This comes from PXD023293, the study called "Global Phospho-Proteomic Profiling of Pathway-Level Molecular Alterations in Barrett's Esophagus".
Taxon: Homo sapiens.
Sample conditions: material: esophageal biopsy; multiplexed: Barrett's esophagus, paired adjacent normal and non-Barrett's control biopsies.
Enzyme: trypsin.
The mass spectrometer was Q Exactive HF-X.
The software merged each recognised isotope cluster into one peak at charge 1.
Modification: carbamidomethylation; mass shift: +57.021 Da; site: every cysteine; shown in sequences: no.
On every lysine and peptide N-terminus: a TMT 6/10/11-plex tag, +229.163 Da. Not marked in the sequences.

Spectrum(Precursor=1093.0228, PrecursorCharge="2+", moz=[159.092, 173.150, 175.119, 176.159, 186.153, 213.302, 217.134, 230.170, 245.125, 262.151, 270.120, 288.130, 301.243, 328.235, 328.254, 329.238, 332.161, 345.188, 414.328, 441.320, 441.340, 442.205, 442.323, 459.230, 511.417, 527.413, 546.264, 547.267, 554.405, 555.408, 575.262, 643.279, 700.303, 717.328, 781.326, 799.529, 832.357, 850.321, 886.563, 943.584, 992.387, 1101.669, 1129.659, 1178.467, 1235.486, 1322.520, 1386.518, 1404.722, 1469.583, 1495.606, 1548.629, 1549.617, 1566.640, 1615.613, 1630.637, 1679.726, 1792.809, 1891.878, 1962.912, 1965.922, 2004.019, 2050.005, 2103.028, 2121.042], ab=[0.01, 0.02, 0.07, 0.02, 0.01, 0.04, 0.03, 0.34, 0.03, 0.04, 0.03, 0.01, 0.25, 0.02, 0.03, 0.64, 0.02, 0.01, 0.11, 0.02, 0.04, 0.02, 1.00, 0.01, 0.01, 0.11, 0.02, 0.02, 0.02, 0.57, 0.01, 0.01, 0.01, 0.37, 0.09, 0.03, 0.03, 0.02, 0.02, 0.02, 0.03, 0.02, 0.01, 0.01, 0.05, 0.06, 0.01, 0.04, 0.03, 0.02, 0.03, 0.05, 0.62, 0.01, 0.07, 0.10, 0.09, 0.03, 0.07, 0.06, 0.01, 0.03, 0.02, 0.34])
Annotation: y1 = 175.119; y2 = 262.151; y7 = 781.326; y12 = 1386.518; y14 = 1630.637; b1 = 329.238; b2 = 442.323; b3 = 555.408; b5 = 799.529; b6 = 886.563; b7 = 943.584; b8 = 1129.659; b10 = 1404.722; y2-NH3 = 245.125; y3-CH4SO = 345.188; y4-CH4SO = 459.230; y5-CH4SO = 546.264; y7-CH4SO = 717.328; y8-CH4SO = 832.357; y9-CH4SO = 992.387; y10-CH4SO = 1178.467; y11-CH4SO = 1235.486; y12-CH4SO = 1322.520; y13-CH4SO = 1469.583; y14-CH4SO = 1566.640; y15-CH4SO = 1679.726; y16-CH4SO = 1792.809; a1 = 301.243; a2 = 414.328; a3 = 527.413; a8 = 1101.669; internal-PFS = 332.161; internal-PFSGW = 575.262; Imm-W = 159.092; cleaved tag = 230.170
Interpretation: VIIPFSGWCDGNSNM(+15.99)SR
Probability: 99%
Elemental formula: C91[13C]4H146N25[15N]O29S2; Calculated monoisotopic mass: 2184.0295 Da; Backbone bonds with an ion: 10 of 16; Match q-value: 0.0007; Neutral mass: 2184.031 Da